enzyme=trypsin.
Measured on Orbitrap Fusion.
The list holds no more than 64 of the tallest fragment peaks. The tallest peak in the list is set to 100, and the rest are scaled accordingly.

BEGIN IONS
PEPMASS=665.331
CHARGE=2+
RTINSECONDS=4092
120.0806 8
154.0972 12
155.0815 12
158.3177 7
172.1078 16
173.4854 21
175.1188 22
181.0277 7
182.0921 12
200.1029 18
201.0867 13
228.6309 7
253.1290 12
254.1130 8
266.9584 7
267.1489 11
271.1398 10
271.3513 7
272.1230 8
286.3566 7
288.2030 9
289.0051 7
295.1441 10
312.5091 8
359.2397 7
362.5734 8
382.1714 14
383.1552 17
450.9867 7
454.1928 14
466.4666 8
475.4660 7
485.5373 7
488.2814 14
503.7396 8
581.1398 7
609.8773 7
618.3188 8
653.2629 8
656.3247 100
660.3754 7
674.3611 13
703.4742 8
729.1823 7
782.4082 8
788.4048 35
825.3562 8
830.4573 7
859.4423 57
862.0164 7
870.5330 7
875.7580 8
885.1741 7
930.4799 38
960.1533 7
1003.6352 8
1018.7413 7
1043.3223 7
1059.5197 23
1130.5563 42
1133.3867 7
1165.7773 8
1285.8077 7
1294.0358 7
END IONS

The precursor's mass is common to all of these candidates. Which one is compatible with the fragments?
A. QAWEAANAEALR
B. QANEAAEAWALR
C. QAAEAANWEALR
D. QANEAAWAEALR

C; QAAEAANWEALR. Compare the matched b and y ions: 6 for A, 5 for B, 12 for C and 6 for D.

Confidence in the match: very strong, 99%
Ions assigned:
y1 175.1188
y2 288.2030
y3 359.2397
y4 488.2814
y5 674.3611
y6 788.4048
y7 859.4423
y8 930.4799
y9 1059.5197
y10 1130.5563
b2 200.1029
b3 271.1398
b2-H2O 182.0921
b3-H2O 253.1290
b3-NH3 254.1130
b4-H2O 382.1714
b4-NH3 383.1552
b5-NH3 454.1928
b8-NH3 825.3562
a2 172.1078
p-H2O(2+) 656.3247
int. AE 201.0867
int. AAE 272.1230